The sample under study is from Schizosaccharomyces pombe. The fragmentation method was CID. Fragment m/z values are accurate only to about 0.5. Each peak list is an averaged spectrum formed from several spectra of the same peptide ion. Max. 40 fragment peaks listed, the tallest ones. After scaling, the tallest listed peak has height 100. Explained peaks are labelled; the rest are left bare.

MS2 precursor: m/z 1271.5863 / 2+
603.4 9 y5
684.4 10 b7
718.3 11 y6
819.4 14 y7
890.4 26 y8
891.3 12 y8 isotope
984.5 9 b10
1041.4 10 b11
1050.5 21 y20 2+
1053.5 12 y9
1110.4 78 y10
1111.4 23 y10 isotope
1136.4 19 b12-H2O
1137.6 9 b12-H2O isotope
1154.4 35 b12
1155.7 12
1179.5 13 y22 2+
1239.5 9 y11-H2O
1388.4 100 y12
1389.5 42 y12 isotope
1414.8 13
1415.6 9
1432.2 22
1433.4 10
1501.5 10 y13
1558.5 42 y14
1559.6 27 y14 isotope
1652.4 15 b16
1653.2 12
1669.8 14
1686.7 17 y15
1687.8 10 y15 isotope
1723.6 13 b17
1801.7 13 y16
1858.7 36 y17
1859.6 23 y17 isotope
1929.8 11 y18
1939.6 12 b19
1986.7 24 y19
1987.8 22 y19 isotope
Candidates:
1. ALEELGAGDQGIMFGYATDETPEK, almost certain, 99%
PTMs: none | Formula: C110H168N26O41S | Matched intensity: 89% | Species: Schizosaccharomyces pombe | Order not fixed by the main ion series: A1-L2, M13-F14, E20-K24